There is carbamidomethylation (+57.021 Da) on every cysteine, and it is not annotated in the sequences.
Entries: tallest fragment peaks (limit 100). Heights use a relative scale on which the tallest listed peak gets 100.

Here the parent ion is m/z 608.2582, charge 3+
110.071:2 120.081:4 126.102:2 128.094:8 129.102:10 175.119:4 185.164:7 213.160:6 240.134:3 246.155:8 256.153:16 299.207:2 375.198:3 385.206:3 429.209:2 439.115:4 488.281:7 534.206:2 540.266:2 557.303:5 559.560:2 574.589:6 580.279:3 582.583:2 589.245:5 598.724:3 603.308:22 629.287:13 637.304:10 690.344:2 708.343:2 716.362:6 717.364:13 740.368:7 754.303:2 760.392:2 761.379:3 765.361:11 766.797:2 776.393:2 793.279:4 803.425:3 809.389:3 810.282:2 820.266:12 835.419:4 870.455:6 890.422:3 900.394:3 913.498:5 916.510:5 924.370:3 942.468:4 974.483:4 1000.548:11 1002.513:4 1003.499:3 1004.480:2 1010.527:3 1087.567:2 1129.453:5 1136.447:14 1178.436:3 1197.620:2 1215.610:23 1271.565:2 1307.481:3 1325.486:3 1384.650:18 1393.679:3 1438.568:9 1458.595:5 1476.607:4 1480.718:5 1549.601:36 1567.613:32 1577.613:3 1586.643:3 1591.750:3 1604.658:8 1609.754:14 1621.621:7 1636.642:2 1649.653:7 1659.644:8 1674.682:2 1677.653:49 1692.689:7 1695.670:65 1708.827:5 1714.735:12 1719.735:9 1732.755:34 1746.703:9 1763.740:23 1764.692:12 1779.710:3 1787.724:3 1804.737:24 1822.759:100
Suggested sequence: KQELEEICHDLEAR plus an iron(III) ion in place of three protons (+52.911 Da), site not determined
Assignment confidence: moderate
Fragment ions: immonium H at 110.071, b2-18^2 at 120.081, y1 at 175.119, b2-17 at 240.134, y2 at 246.155, y3 at 375.198, b3 at 439.115, y4 at 488.281, y5 at 603.308, y6 at 740.368, b6 at 810.282, y7 at 900.394, y10 at 1271.565, y11 at 1384.650, b12 at 1577.613, precursor at 1822.759

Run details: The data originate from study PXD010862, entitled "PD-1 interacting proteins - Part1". The analysed material came from Mus musculus. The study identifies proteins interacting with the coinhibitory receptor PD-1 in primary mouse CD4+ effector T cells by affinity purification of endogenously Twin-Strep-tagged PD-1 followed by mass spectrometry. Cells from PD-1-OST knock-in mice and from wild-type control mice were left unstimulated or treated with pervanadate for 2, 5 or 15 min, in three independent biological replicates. Experimental condition: material: CD4+ effector T cells; extract: Strep-Tactin affinity purification of PD-1 complexes. Proteins were subjected to digestion with trypsin. Acquired on Orbitrap Fusion Lumos. Fragments with a clear isotope pattern were recalculated as singly charged ions.